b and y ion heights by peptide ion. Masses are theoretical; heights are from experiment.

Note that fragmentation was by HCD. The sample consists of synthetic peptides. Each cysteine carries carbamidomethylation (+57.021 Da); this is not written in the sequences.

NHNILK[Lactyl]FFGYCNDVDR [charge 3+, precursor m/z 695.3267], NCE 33
175.119	99	y1
252.109	60	b2
290.146	21	y2
366.152	44	b3
389.214	51	y3
396.722	33	b6^2+
470.256	4	b7^2+
479.236	100	b4
499.703	10	y8^2+
504.241	28	y4
592.320	95	b5
618.284	75	y5
792.436	95	b6
939.505	76	b7
998.400	61	y8
1086.573	8	b8
1143.595	18	b9

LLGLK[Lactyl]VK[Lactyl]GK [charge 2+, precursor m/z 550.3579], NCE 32
147.113	26	y1
204.134	23	y2
227.175	40	b2
284.197	18	b3
352.221	11	y5^2+
404.250	34	y3
408.763	11	y6^2+
437.274	18	y7^2+
493.816	10	y8^2+
503.319	32	y4
597.397	1	b5
703.435	27	y5
816.519	10	y6
873.540	100	y7
896.582	1	b7
986.624	11	y8

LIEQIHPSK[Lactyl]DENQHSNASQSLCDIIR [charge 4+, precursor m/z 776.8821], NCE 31
175.119	46	y1
227.175	100	b2
288.203	9	y2
356.218	7	b3
367.713	1	b6^2+
401.287	30	y3
484.277	10	b4
516.314	30	y4
559.814	1	b9^2+
581.798	1	y10^2+
597.361	7	b5
610.299	1	b15^3+
617.327	2	b10^2+
638.819	1	y11^2+
648.313	4	b16^3+
671.992	2	b17^3+
676.345	1	y5
681.849	1	b11^2+
701.003	7	b18^3+
734.420	15	b6
743.689	1	b19^3+
750.865	1	y13^2+
789.429	1	y6
791.036	3	y20^3+
871.429	3	b14^2+
914.945	3	b15^2+
960.118	1	y24^3+
971.966	1	b16^2+
1004.519	4	y8
1007.485	19	b17^2+
1051.001	18	b18^2+
1091.551	9	y9
1115.030	4	b19^2+
1158.546	7	b20^2+
1186.051	1	y20^2+
1215.088	1	b21^2+
1233.647	1	b10
1362.690	4	b11
1375.152	5	y23^2+
1476.733	1	b12
1604.792	1	b13

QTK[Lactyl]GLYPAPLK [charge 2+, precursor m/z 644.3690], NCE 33
147.113	26	y1
230.114	6	b2
260.197	9	y2
357.250	100	y3
382.203	1	b6^2+
428.287	11	y4
430.230	3	b3
487.251	2	b4
525.340	82	y5
529.816	4	y9^2+
571.316	3	b10^2+
600.335	3	b5
688.403	73	y6
763.398	4	b6
801.487	21	y7
858.508	69	y8
931.488	3	b8
1028.541	1	b9
1058.625	25	y9
1159.672	7	y10

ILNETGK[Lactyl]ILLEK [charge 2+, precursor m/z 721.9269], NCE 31
147.113	63	y1
227.175	100	b2
276.155	48	y2
341.218	49	b3
389.239	60	y3
436.776	2	y7^2+
502.324	61	y4
551.821	1	y9^2+
571.309	3	b5
584.353	1	b10^2+
608.843	3	y10^2+
615.408	26	y5
628.330	10	b6
665.385	3	y11^2+
815.524	11	y6
828.446	21	b7
872.545	64	y7
941.530	4	b8
973.593	71	y8
1054.614	2	b9
1102.635	34	y9
1216.678	78	y10
1329.762	20	y11

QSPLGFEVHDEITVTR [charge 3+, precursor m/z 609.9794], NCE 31
175.119	45	y1
216.098	21	b2
238.645	1	y4^2+
276.167	12	y2
295.187	3	y5^2+
375.235	7	y3
426.235	7	b4
476.283	25	y4
485.751	54	y8^2+
498.251	10	b9^2+
535.285	34	y9^2+
599.807	13	y10^2+
620.286	5	b11^2+
630.325	1	b6
673.341	10	y11^2+
701.852	100	y12^2+
718.409	15	y6
727.352	3	b13^2+
758.394	36	y13^2+
759.367	7	b7
776.886	1	b14^2+
806.920	64	y14^2+
827.410	2	b15^2+
833.436	53	y7
850.436	5	y15^2+
970.495	34	y8
995.495	3	b9
1069.564	11	y9
1110.521	2	b10
1198.606	6	y10
1345.675	2	y11
1402.696	5	y12
1515.780	1	y13

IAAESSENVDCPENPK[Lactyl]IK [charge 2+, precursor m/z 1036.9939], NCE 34
147.113	13	y1
185.128	34	b2
256.166	22	b3
260.197	12	y2
385.208	16	b4
472.240	9	b5
557.366	100	y4
671.409	23	y5
802.358	7	b8
897.504	61	y7
901.426	15	b9

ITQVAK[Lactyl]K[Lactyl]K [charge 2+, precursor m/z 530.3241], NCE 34
147.113	18	y1
215.139	27	b2
309.695	9	y4^2+
343.198	9	b3
347.229	46	y2
423.258	3	y6^2+
442.266	5	b4
473.782	3	y7^2+
547.345	38	y3
618.382	100	y4
717.451	91	y5
845.509	54	y6
946.557	56	y7

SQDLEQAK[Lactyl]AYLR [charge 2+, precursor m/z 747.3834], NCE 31
175.119	41	y1
216.098	80	b2
288.203	10	y2
331.125	100	b3
444.209	13	b4
451.266	18	y3
522.303	26	y4
573.251	3	b5
701.310	2	b6
722.420	33	y5
772.347	2	b7
793.457	39	y6
921.515	72	y7
972.463	1	b8
1043.500	2	b9
1050.558	74	y8
1163.642	18	y9
1278.669	43	y10

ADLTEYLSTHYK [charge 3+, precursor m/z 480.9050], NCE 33
147.113	53	y1
187.071	40	b2
300.155	14	b3
310.176	32	y2
318.161	5	y5^2+
374.703	4	y6^2+
401.203	4	b4
447.235	36	y3
456.235	8	y7^2+
530.246	17	b5
548.283	27	y4
635.315	100	y5
685.335	3	y11^2+
748.399	68	y6
911.462	77	y7
1040.505	35	y8
1141.552	20	y9